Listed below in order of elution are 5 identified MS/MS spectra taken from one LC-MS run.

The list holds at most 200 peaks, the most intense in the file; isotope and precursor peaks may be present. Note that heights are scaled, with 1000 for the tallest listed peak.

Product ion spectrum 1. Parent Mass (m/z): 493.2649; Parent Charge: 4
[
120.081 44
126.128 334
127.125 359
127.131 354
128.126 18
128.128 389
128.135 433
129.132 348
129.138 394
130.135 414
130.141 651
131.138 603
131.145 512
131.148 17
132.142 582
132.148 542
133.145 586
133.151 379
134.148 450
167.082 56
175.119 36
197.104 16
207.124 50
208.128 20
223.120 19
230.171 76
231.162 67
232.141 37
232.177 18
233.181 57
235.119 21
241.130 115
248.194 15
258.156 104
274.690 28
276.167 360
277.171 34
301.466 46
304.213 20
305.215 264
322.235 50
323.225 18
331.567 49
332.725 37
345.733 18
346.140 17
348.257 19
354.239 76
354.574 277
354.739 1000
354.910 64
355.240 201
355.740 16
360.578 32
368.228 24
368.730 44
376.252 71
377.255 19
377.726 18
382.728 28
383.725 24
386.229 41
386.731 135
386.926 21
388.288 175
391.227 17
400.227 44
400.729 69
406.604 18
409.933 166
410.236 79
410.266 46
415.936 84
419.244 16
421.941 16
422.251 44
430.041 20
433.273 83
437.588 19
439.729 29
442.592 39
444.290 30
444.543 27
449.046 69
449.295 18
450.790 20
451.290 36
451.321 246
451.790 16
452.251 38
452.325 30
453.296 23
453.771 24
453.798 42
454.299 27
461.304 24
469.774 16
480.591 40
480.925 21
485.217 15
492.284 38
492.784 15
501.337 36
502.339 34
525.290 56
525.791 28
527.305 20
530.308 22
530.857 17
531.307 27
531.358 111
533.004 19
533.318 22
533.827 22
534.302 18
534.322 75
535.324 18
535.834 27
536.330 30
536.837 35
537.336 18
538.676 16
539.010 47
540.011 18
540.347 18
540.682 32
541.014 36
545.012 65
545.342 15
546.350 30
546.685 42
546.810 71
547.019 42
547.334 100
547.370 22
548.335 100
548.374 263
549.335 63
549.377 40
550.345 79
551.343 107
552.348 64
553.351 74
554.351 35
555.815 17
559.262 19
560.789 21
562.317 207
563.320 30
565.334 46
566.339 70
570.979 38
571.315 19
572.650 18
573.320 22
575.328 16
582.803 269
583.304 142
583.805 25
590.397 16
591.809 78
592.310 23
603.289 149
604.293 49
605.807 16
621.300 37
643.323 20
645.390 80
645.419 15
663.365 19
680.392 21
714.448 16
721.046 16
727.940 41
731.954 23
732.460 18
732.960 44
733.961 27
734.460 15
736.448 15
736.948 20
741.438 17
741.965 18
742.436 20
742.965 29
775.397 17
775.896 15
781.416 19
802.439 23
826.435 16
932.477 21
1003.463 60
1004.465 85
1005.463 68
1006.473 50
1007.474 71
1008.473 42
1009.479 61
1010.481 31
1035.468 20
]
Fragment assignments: [(451.32, "y1 +K(tmtpro)"), (304.21, "y2++ +R"), (354.74, "y3++ +T"), (376.25, "b1 +(tmtpro)-A"), (433.27, "b2 +G"), (562.32, "b3 +E"), (663.37, "b4 +T"), (410.24, "b5++ +R"), (590.40, "y2-NH3"), (345.73, "y3-H2O++"), (453.77, "y5-H3PO4++"), (527.31, "y6-H3PO4++"), (802.44, "b5-NH3"), (525.29, "b7-H3PO4++"), (582.80, "b8-H3PO4++"), (348.26, "a1"), (534.32, "a3"), (120.08, "immonium F"), (305.22, "whole tag"), (126.13, "reporter ion"), (127.13, "reporter ion"), (127.13, "reporter ion"), (128.13, "reporter ion"), (128.13, "reporter ion"), (128.14, "reporter ion"), (129.13, "reporter ion"), (129.14, "reporter ion"), (130.14, "reporter ion"), (130.14, "reporter ion"), (131.14, "reporter ion"), (131.15, "reporter ion"), (131.15, "reporter ion"), (132.14, "reporter ion"), (132.15, "reporter ion"), (133.15, "reporter ion"), (133.15, "reporter ion"), (134.15, "reporter ion"), (355.24, "y3++ 13C"), (355.74, "y3++ 13C2"), (377.26, "b1 13C"), (452.33, "y1 13C"), (525.79, "b7-H3PO4++ 13C"), (535.32, "a3 13C"), (563.32, "b3 13C"), (583.30, "b8-H3PO4++ 13C"), (583.81, "b8-H3PO4++ 13C2")]
Ranking:
1. (tmtpro)-AGETRFT(ph)DTRK(tmtpro) - 99%
Calculated mass: 1969.0279 Da | Explained intensity: 60% | Backbone bonds with an ion: 8 of 10

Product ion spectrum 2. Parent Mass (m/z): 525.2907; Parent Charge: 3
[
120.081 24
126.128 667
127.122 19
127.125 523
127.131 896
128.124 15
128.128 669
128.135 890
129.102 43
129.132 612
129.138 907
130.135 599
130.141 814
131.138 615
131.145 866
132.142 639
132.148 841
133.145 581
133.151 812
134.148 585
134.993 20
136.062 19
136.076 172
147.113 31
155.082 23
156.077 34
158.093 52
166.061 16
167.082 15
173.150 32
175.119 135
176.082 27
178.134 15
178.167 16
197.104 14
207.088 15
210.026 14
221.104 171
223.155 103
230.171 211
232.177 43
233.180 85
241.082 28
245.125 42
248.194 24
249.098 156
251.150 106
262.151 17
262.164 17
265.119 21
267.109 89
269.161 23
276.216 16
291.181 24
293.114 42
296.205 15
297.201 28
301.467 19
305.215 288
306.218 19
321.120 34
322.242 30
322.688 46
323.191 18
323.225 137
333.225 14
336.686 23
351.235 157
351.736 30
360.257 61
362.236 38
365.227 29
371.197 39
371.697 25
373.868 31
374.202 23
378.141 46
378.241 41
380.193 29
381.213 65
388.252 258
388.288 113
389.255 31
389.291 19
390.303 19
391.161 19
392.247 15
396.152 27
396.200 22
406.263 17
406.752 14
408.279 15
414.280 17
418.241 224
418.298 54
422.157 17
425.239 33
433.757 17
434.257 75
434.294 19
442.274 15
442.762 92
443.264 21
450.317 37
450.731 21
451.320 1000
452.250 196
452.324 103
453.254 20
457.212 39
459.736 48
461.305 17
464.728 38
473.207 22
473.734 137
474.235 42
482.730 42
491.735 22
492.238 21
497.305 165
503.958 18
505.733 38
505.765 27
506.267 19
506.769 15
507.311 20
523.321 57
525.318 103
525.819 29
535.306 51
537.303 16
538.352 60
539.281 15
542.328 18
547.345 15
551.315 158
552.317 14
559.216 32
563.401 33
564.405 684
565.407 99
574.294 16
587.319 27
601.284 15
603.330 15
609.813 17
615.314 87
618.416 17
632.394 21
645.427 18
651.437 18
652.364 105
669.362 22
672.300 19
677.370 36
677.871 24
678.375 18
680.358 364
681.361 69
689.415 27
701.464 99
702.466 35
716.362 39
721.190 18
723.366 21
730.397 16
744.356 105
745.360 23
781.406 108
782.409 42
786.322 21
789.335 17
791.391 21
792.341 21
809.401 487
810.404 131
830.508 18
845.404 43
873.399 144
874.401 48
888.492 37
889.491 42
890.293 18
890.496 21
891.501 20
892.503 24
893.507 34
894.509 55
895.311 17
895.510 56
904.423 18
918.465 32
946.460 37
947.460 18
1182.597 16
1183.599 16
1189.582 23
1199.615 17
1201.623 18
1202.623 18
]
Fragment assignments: [(451.32, "y1 +K(tmtpro)"), (564.41, "y2 +L"), (701.46, "y3 +H"), (351.24, "y3++"), (830.51, "y4 +E"), (452.25, "b1 +(tmtpro)-M(ox)"), (615.31, "b2 +Y"), (744.36, "b3 +E"), (873.40, "b4 +E"), (505.73, "b5++ +H"), (434.29, "y1-NH3"), (406.75, "y4-H2O++"), (551.32, "b2-CH4SO"), (680.36, "b3-CH4SO"), (809.40, "b4-CH4SO"), (946.46, "b5-CH4SO"), (587.32, "a2"), (716.36, "a3"), (845.40, "a4"), (503.96, "precursor-CH4SO+++"), (378.14, "int EEH-H2O"), (380.19, "int EHL"), (396.15, "int EEH"), (422.16, "int YEE"), (559.22, "int YEEH"), (136.08, "immonium Y"), (305.22, "whole tag"), (126.13, "reporter ion"), (127.12, "reporter ion"), (127.13, "reporter ion"), (127.13, "reporter ion"), (128.12, "reporter ion"), (128.13, "reporter ion"), (128.14, "reporter ion"), (129.13, "reporter ion"), (129.14, "reporter ion"), (130.14, "reporter ion"), (130.14, "reporter ion"), (131.14, "reporter ion"), (131.15, "reporter ion"), (132.14, "reporter ion"), (132.15, "reporter ion"), (133.15, "reporter ion"), (133.15, "reporter ion"), (134.15, "reporter ion"), (306.22, "whole tag 13C"), (351.74, "y3++ 13C"), (452.32, "y1 13C"), (453.25, "b1 13C"), (552.32, "b2-CH4SO 13C"), (565.41, "y2 13C"), (681.36, "b3-CH4SO 13C"), (702.47, "y3 13C"), (745.36, "b3 13C"), (810.40, "b4-CH4SO 13C"), (874.40, "b4 13C"), (947.46, "b5-CH4SO 13C")]
Ranking:
1. (tmtpro)-M(ox)YEEHLK(tmtpro) - 99%
Calculated mass: 1572.8467 Da | Explained intensity: 74% | Backbone bonds with an ion: 6 of 6

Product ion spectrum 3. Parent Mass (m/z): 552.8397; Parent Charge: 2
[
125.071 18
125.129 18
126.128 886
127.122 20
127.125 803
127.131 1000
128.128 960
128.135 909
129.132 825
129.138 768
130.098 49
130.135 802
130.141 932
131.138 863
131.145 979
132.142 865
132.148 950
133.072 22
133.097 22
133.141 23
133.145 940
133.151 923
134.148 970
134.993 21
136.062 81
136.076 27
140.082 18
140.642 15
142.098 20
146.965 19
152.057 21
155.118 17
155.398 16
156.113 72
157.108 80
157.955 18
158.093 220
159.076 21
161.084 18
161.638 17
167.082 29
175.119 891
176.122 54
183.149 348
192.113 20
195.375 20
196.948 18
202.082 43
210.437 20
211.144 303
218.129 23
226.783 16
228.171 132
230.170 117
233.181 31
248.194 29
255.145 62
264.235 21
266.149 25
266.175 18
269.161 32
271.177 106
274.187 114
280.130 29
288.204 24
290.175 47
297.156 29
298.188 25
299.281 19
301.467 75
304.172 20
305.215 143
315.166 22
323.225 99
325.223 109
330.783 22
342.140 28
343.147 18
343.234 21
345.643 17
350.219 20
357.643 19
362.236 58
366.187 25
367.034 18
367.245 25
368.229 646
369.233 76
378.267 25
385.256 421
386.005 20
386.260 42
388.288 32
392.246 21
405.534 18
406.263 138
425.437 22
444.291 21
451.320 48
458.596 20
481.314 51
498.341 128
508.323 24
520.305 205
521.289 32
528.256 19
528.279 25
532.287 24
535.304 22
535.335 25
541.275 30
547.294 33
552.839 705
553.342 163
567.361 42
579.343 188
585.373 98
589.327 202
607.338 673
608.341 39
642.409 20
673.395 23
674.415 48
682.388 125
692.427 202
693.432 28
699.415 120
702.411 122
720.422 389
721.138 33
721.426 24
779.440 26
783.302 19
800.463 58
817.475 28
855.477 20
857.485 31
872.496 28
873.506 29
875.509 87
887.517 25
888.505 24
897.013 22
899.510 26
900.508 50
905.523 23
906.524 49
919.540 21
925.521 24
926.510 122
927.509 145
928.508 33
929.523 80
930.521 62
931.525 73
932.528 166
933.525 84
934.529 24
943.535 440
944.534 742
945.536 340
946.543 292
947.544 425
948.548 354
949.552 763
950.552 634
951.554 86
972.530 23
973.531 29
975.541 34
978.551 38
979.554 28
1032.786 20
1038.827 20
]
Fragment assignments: [(175.12, "y1 +R"), (288.20, "y2 +L"), (385.26, "y3 +P"), (498.34, "y4 +L"), (585.37, "y5 +S"), (699.42, "y6 +N"), (406.26, "b1 +(tmtpro)-T"), (520.31, "b2 +N"), (607.34, "b3 +S"), (720.42, "b4 +L"), (817.48, "b5 +P"), (157.11, "y1-H2O"), (158.09, "y1-NH3"), (271.18, "y2-NH3"), (367.25, "y3-H2O"), (368.23, "y3-NH3"), (481.31, "y4-NH3"), (567.36, "y5-H2O"), (682.39, "y6-NH3"), (589.33, "b3-H2O"), (702.41, "b4-H2O"), (378.27, "a1"), (579.34, "a3"), (692.43, "a4"), (552.84, "precursor++"), (183.15, "int LP-CO"), (202.08, "int NS"), (211.14, "int LP"), (297.16, "int NSL-H2O"), (315.17, "int NSL"), (305.22, "whole tag"), (126.13, "reporter ion"), (127.12, "reporter ion"), (127.13, "reporter ion"), (127.13, "reporter ion"), (128.13, "reporter ion"), (128.14, "reporter ion"), (129.13, "reporter ion"), (129.14, "reporter ion"), (130.14, "reporter ion"), (130.14, "reporter ion"), (131.14, "reporter ion"), (131.15, "reporter ion"), (132.14, "reporter ion"), (132.15, "reporter ion"), (133.14, "reporter ion"), (133.15, "reporter ion"), (133.15, "reporter ion"), (134.15, "reporter ion"), (176.12, "y1 13C"), (369.23, "y3-NH3 13C"), (386.26, "y3 13C"), (553.34, "precursor++ 13C"), (608.34, "b3 13C"), (693.43, "a4 13C"), (721.43, "b4 13C")]
Ranking:
1. (tmtpro)-TNSLPLR - 99%
Calculated mass: 1103.6623 Da | Explained intensity: 73% | Backbone bonds with an ion: 6 of 6

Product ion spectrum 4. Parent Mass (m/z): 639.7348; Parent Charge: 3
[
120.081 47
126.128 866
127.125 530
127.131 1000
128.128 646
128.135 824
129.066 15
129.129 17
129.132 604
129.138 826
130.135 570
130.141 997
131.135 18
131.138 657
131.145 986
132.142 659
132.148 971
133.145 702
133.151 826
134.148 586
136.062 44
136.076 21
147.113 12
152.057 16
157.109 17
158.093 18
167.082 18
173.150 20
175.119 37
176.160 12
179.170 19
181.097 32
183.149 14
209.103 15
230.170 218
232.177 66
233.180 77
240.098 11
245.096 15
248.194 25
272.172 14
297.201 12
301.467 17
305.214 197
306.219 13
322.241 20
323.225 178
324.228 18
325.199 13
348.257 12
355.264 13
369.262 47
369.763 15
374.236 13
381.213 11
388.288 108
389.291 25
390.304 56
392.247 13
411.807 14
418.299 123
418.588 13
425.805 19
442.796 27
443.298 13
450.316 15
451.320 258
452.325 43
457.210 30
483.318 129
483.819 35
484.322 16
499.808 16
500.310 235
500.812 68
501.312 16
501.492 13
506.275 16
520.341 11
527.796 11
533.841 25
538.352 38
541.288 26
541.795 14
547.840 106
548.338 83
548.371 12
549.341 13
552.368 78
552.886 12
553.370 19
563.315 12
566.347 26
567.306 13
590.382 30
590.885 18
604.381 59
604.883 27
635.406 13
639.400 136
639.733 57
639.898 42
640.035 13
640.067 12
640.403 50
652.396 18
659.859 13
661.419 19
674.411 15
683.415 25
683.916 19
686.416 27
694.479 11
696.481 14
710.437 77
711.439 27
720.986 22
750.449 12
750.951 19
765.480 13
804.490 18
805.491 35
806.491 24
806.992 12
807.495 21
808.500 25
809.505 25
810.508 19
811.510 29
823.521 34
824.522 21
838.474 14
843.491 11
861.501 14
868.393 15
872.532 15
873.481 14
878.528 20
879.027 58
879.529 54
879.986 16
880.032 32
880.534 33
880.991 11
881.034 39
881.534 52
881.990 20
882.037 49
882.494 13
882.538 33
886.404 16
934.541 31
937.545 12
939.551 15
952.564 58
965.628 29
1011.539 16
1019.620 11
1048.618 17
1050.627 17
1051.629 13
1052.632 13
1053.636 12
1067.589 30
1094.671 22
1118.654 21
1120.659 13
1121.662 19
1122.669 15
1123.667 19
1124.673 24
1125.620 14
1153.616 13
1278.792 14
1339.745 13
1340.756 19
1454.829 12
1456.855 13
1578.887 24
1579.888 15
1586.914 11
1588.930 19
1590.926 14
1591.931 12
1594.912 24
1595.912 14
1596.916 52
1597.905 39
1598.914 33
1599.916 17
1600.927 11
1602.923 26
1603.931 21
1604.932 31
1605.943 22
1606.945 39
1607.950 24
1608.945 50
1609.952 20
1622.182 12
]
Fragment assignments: [(451.32, "y1 +K(tmtpro)"), (552.37, "y2 +T"), (710.44, "y4 +AS"), (823.52, "y5 +L"), (952.56, "y6 +E"), (1067.59, "y7 +D"), (750.45, "y8++ +K(tmtpro)"), (418.30, "b1 +(tmtpro)-L"), (425.81, "b2++ +K(tmtpro)"), (965.63, "b3 +D"), (483.32, "b3++"), (1094.67, "b4 +E"), (547.84, "b4++"), (604.38, "b5++ +L"), (1278.79, "b6 +A"), (683.42, "b7++ +S"), (674.41, "b7-H2O++"), (390.30, "a1"), (639.73, "precursor+++"), (305.21, "whole tag"), (126.13, "reporter ion"), (127.13, "reporter ion"), (127.13, "reporter ion"), (128.13, "reporter ion"), (128.14, "reporter ion"), (129.13, "reporter ion"), (129.13, "reporter ion"), (129.14, "reporter ion"), (130.14, "reporter ion"), (130.14, "reporter ion"), (131.14, "reporter ion"), (131.14, "reporter ion"), (131.15, "reporter ion"), (132.14, "reporter ion"), (132.15, "reporter ion"), (133.15, "reporter ion"), (133.15, "reporter ion"), (134.15, "reporter ion"), (306.22, "whole tag 13C"), (452.33, "y1 13C"), (483.82, "b3++ 13C"), (484.32, "b3++ 13C2"), (548.34, "b4++ 13C"), (553.37, "y2 13C"), (604.88, "b5++ 13C"), (640.07, "precursor+++ 13C"), (683.92, "b7++ 13C"), (711.44, "y4 13C"), (750.95, "y8++ 13C"), (824.52, "y5 13C")]
Ranking:
1. (tmtpro)-LK(tmtpro)DELASTK(tmtpro) - 99%
Calculated mass: 1916.1764 Da | Explained intensity: 78% | Backbone bonds with an ion: 8 of 8

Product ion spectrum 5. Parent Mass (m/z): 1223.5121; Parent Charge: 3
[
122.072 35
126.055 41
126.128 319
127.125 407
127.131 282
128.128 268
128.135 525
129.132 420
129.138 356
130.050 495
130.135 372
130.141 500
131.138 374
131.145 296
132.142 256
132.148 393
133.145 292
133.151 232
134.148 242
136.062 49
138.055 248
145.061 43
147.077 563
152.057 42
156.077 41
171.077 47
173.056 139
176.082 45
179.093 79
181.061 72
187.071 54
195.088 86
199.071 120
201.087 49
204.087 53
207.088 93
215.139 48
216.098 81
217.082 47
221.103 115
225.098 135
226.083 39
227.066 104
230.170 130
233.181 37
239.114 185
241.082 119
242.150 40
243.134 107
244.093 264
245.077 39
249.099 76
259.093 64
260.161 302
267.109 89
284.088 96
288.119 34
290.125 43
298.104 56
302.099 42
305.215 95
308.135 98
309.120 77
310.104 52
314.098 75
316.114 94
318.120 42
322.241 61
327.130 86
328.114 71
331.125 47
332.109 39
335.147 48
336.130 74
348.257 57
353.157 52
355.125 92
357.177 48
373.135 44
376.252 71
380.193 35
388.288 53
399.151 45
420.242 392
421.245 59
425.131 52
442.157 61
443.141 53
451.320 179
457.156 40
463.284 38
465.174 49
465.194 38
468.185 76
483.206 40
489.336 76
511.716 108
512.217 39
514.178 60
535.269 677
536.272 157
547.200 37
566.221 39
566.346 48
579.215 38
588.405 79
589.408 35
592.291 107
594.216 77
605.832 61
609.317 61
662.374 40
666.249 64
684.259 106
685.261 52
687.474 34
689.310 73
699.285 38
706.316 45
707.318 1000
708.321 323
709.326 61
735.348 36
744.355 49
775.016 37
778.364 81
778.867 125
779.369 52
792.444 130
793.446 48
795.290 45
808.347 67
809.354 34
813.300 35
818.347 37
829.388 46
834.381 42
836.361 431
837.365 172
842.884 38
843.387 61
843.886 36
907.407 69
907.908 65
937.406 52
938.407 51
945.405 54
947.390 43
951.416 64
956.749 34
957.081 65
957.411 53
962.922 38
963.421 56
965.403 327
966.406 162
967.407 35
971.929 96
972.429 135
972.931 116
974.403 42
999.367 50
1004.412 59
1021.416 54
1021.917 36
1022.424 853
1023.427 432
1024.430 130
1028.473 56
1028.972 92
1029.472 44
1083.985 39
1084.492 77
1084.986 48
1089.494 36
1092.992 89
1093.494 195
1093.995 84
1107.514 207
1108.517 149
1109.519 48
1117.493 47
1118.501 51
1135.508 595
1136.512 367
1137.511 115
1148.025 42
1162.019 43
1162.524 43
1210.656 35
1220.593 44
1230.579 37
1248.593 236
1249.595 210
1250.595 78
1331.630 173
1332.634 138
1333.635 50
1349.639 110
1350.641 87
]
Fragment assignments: [(147.08, "y1 +Q"), (260.16, "y2 +L"), (818.35, "y8"), (420.24, "b1 +(tmtpro)-D"), (535.27, "b2 +D"), (592.29, "b3 +G"), (707.32, "b4 +D"), (836.36, "b5 +E"), (965.40, "b6 +E"), (1022.42, "b7 +G"), (1135.51, "b8 +L"), (1248.59, "b9 +L"), (1349.64, "b10 +T"), (242.15, "y2-H2O"), (243.13, "y2-NH3"), (689.31, "b4-H2O"), (947.39, "b6-H2O"), (1004.41, "b7-H2O"), (1117.49, "b8-H2O"), (1230.58, "b9-H2O"), (1331.63, "b10-H2O"), (778.36, "b12-H3PO4++"), (842.88, "b13-H3PO4++"), (907.41, "b14-H3PO4++"), (971.93, "b15-H3PO4++"), (1028.47, "b16-H3PO4++"), (1092.99, "b17-H3PO4++"), (937.41, "a6"), (1107.51, "a8"), (1220.59, "a9"), (145.06, "int DG-CO"), (173.06, "int DG"), (187.07, "int EG"), (199.07, "int DT-H2O"), (201.09, "int AE"), (207.09, "int HS-H2O"), (215.14, "int LT"), (216.10, "int SQ"), (217.08, "int DT"), (221.10, "int TH-H2O"), (225.10, "int HS"), (227.07, "int DE-H2O"), (239.11, "int TH"), (241.08, "int EE-H2O"), (244.09, "int QD"), (245.08, "int DE"), (249.10, "int EH-H2O"), (259.09, "int EE"), (267.11, "int EH"), (284.09, "int GDE-H2O"), (288.12, "int TDA"), (298.10, "int EEG-H2O"), (302.10, "int GDE"), (314.10, "int DTD-H2O"), (316.11, "int EEG"), (331.13, "int SQD"), (332.11, "int DTD"), (335.15, "int HSQ-H2O"), (353.16, "int HSQ"), (357.18, "int DGAL"), (373.14, "int AEDG"), (380.19, "int LEH"), (468.19, "int HSQD"), (305.22, "whole tag"), (126.13, "reporter ion"), (127.13, "reporter ion"), (127.13, "reporter ion"), (128.13, "reporter ion"), (128.14, "reporter ion"), (129.13, "reporter ion"), (129.14, "reporter ion"), (130.14, "reporter ion"), (130.14, "reporter ion"), (131.14, "reporter ion"), (131.15, "reporter ion"), (132.14, "reporter ion"), (132.15, "reporter ion"), (133.15, "reporter ion"), (133.15, "reporter ion"), (134.15, "reporter ion"), (421.25, "b1 13C"), (536.27, "b2 13C"), (708.32, "b4 13C"), (709.33, "b4 13C2"), (778.87, "b12-H3PO4++ 13C"), (779.37, "b12-H3PO4++ 13C2"), (837.37, "b5 13C"), (843.39, "b13-H3PO4++ 13C"), (843.89, "b13-H3PO4++ 13C2"), (907.91, "b14-H3PO4++ 13C"), (938.41, "a6 13C"), (966.41, "b6 13C"), (967.41, "b6 13C2"), (972.43, "b15-H3PO4++ 13C"), (972.93, "b15-H3PO4++ 13C2"), (1023.43, "b7 13C"), (1024.43, "b7 13C2"), (1028.97, "b16-H3PO4++ 13C"), (1029.47, "b16-H3PO4++ 13C2"), (1093.49, "b17-H3PO4++ 13C"), (1094.00, "b17-H3PO4++ 13C2"), (1108.52, "a8 13C"), (1109.52, "a8 13C2"), (1118.50, "b8-H2O 13C"), (1136.51, "b8 13C"), (1137.51, "b8 13C2"), (1249.60, "b9 13C"), (1250.60, "b9 13C2"), (1332.63, "b10-H2O 13C"), (1333.64, "b10-H2O 13C2"), (1350.64, "b10 13C")]
Ranking:
1. (tmtpro)-DDGDEEGLLTHS(ph)EEELEHSQDTDAEDGALQ - 95%
2. (tmtpro)-DDGDEEGLLT(ph)HSEEELEHSQDTDAEDGALQ - 5%
The fragments leave the site open.
Calculated mass: 3667.5131 Da | Explained intensity: 77% | Backbone bonds with an ion: 13 of 29

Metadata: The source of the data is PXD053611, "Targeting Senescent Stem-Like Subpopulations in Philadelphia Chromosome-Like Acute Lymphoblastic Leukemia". The sample was prepared from Mus musculus. Recorded for this sample: run type: fraction series; material: leukemia cells from xenograft; health: CRLF2-rearranged Ph-like B-cell acute lymphoblastic leukemia; treatment: ruxolitinib in vivo; extract: TiO2 phosphopeptide enrichment; mixed channels: ruxolitinib 0, 3, 7, 28, 56 days in two xenograft models; fraction: 11. Digestion enzyme: trypsin. Note that the data were acquired on Q Exactive HF with HCD fragmentation.